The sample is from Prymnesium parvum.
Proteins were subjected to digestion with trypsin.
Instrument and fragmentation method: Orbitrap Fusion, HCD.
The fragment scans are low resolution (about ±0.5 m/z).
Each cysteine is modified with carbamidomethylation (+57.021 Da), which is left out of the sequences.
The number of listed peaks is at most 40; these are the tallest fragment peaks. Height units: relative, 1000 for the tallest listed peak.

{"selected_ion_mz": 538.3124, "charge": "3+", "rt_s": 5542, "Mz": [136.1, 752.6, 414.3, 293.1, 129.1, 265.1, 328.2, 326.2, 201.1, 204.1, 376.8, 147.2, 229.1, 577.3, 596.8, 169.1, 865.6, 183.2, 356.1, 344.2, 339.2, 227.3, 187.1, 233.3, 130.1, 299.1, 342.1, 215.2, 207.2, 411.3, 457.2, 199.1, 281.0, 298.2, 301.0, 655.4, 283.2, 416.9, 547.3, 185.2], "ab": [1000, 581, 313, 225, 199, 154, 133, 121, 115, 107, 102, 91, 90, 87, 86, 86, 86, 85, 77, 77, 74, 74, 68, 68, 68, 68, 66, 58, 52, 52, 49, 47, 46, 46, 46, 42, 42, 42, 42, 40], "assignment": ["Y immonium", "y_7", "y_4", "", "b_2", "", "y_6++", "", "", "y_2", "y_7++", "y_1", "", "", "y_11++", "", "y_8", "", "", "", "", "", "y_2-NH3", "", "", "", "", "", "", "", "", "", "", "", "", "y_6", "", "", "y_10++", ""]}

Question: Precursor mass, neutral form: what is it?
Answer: The neutral mass is 1611.915 Da, from (m/z − 1.00728) × 3.

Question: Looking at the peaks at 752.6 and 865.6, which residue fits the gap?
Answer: The peaks are 113.0 apart, matching leucine or isoleucine (L/I) with residue mass 113.1.

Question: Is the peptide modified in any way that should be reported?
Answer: Negative.

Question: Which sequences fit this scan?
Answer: GAYEVDLLPLKPIGK
P(correct): 99%
Competing matches: none

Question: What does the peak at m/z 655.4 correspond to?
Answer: m/z 655.4, ion y_6, the last 6 residues (LKPIGK), charge 1+.

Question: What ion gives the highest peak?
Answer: m/z 136.1, ion Y immonium, the immonium ion of tyrosine.

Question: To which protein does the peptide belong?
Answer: Guanylate kinase-like domain-containing protein (AB1Y20_013021, A0AB34IK85), residues 89 to 103.

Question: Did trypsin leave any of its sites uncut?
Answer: No missed cleavages.